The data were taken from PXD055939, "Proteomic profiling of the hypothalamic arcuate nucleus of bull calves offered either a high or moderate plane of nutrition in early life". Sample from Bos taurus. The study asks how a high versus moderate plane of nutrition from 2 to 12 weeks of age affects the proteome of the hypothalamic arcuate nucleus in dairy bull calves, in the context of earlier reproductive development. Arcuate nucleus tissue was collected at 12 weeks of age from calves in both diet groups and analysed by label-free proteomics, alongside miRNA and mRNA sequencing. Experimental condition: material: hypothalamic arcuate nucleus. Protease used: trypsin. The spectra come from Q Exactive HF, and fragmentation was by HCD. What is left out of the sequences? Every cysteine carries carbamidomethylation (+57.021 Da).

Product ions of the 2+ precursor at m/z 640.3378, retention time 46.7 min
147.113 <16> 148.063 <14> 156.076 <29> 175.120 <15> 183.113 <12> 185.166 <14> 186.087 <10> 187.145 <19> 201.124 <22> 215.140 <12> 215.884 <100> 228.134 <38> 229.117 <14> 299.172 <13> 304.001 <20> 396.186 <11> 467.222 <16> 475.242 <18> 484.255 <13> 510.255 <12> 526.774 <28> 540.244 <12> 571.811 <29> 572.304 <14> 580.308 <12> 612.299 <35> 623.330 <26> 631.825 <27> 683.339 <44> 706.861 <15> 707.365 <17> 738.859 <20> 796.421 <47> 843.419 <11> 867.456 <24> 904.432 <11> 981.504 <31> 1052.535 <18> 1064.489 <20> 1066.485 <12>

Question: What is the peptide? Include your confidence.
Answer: AGVANALAHRYH (99%)

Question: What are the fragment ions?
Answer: 156.08 is y1+ +H, 475.24 is y3+ +RY, 612.30 is y4+ +H, 683.34 is y5+ +A, 796.42 is y6+ +L, 867.46 is y7+ +A, 981.50 is y8+ +N, 1052.54 is y9+ +A, 526.77 is y9++, 228.13 is b3+ +AGV, 299.17 is b4+ +A, 484.26 is b6+ +NA, 396.19 is b5-NH3+, 467.22 is b6-NH3+, 580.31 is b7-NH3+, 631.83 is p-NH3++, 186.09 is int(AN)

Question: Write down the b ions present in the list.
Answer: b3, b4 and b6.

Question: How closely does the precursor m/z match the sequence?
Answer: The computed m/z is 640.3364; the error is therefore +2.3 ppm.

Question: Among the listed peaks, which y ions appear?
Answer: y1, y3, y4, y5, y6, y7, y8 and y9.